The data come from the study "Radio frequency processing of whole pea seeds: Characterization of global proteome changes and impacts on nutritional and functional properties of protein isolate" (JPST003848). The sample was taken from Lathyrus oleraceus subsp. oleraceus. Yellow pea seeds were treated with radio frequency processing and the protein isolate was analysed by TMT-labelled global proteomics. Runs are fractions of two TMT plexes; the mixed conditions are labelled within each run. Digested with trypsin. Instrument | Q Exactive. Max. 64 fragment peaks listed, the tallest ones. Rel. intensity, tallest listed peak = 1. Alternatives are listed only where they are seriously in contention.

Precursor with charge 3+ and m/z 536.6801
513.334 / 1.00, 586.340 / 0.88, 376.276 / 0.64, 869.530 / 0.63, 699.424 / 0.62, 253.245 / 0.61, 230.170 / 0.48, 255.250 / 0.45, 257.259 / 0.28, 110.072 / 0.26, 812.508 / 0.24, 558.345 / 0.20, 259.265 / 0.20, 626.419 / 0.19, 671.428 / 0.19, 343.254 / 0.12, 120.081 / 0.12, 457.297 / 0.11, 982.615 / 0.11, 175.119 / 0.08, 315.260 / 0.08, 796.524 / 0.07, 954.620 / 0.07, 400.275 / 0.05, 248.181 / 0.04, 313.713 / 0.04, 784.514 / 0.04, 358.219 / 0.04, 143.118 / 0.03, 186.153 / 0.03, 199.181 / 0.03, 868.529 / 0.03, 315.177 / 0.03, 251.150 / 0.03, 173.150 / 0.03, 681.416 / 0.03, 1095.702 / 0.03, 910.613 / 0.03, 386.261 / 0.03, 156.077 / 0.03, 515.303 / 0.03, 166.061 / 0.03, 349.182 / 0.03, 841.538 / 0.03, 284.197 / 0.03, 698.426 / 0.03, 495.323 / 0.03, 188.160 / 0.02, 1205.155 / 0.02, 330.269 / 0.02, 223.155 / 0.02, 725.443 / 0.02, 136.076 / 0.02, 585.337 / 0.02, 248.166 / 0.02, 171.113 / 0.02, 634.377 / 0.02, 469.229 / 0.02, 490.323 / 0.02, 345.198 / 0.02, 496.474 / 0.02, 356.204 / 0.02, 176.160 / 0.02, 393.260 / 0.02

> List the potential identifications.
[TMT6plex]-LGGELLGLLHK[TMT6plex] (99%)

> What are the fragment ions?
y1	376.276
y2	513.334
y3	626.419
y3(2+)	313.713
y5	796.524
b1	343.254
b2	400.275
b3	457.297
b4	586.340
b5	699.424
b6	812.508
b7	869.530
b8	982.615
b9	1095.702
y2-18	495.323
b5-18	681.416
a1	315.260
a4	558.345
a5	671.428
a6	784.514
a7	841.538
a8	954.620
internal LG-28	143.118
internal LG	171.113
internal LH-28	223.155
internal LH	251.150
internal LLG	284.197
imm H	110.072
tag ion	230.170

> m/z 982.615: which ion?
The peak at m/z 982.615 is assigned to b8, which represents the first 8 residues (LGGELLGL), charge 1+.